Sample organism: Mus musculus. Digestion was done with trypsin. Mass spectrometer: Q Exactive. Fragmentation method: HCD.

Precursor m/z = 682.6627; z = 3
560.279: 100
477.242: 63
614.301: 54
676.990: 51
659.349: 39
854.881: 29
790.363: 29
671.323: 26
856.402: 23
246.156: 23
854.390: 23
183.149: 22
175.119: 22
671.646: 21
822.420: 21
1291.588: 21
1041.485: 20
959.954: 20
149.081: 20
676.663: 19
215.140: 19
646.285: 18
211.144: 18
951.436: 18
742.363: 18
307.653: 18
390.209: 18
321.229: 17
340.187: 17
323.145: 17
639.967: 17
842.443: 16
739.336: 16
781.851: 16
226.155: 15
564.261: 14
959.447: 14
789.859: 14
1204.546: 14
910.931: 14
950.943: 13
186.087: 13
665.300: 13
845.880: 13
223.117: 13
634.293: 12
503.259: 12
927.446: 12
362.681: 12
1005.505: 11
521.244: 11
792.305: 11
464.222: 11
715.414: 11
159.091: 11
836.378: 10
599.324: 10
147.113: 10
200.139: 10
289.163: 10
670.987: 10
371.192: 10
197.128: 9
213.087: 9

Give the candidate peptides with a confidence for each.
{"KPLETWSYNANQHSTGGR": "confident"}

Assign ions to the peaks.
b_9 2+ at 560.279; y_5 at 477.242; y_6 at 614.301; p-NH3 3+ at 676.990; y_8 at 856.402; y_15 2+ at 854.390; int(PL-CO) at 183.149; y_1 at 175.119; y_12 at 1291.588; y_10 at 1041.485; y_17 2+ 13C at 959.954; p-H2O 3+ at 676.663; y_12 2+ at 646.285; int(PL) at 211.144; y_7 at 742.363; y_6 2+ at 307.653; y_4 at 390.209; b_3-H2O at 321.229; int(PLE) at 340.187; y_17 3+ at 639.967; b_7 at 842.443; y_13 2+ at 739.336; b_2 at 226.155; y_17 2+ at 959.447; y_14 2+ at 789.859; y_11 at 1204.546; y_16 2+ at 910.931; y_17-NH3 2+ at 950.943; int(NA) at 186.087; b_8 2+ at 503.259; y_9 at 927.446; y_7-H2O 2+ at 362.681; b_8 at 1005.505; y_10 2+ at 521.244; y_9 2+ at 464.222; imm(W) at 159.091; y_3 at 289.163